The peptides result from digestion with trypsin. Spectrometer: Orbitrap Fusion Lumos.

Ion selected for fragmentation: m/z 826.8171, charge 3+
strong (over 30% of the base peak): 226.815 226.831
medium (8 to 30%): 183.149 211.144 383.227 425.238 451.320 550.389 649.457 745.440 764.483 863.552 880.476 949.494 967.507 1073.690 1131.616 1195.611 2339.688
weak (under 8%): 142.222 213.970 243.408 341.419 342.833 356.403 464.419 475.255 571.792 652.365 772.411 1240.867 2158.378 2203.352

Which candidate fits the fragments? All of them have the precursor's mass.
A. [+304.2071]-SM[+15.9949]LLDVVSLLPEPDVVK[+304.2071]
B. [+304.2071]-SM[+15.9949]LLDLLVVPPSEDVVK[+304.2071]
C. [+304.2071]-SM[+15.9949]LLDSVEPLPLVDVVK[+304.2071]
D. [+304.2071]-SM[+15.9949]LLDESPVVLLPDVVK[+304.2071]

[+304.2071]-SM[+15.9949]LLDSVEPLPLVDVVK[+304.2071], choice C. Matched b and y ions by option: 6 for A, 6 for B, 10 for C and 6 for D.

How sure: 99%
Peak assignments: 425.24 = PLVD internal, 451.32 = y(1), 550.39 = y(2), 649.46 = y(3), 652.37 = b(3), 764.48 = y(4), 863.55 = y(5), 880.48 = b(5), 949.49 = b(6)-H2O, 967.51 = b(6), 1073.69 = y(7), 1131.62 = b(8)-CH4SO, 1195.61 = b(8)